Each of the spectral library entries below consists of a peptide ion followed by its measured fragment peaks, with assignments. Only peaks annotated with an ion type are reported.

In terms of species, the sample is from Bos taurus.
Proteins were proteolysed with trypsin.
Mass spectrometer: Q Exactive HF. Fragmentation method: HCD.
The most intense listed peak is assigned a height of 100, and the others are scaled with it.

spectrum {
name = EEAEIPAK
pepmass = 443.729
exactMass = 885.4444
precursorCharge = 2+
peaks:
1) mz[141.102]=6 int. PA-CO
2) mz[147.113]=23 y1
3) mz[169.097]=4 int. PA
4) mz[173.092]=5 int. EA-CO
5) mz[201.087]=30 int. EA
6) mz[218.151]=12 y2
7) mz[231.098]=13 a2
8) mz[241.082]=20 b2-H2O
9) mz[259.093]=5 b2
10) mz[312.120]=18 b3-H2O
11) mz[315.203]=100 y3
12) mz[428.287]=32 y4
13) mz[441.162]=10 b4-H2O
14) mz[539.318]=6 y5-H2O
15) mz[557.328]=13 y5
16) mz[628.366]=33 y6
}
Conf.: 99%